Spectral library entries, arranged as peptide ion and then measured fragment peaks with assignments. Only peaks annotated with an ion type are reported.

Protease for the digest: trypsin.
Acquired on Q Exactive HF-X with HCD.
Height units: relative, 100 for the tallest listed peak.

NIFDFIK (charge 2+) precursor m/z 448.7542
120.083 27 imm. F
129.104 8 y1-H2O
130.088 9 y1-NH3
147.115 19 y1
200.142 100 a2
228.137 11 b2
233.168 5 int IF-CO
235.112 1 int FD-CO
242.189 2 y2-H2O
260.200 13 y2
261.164 2 int IF
263.106 12 int FD
335.188 3 y5^2+
376.191 2 int IFD
407.271 15 y3
410.176 27 int FDF
504.291 1 y4-H2O
522.299 21 y4
651.360 2 y5-H2O
669.369 59 y5
782.453 3 y6
Reliability: near certain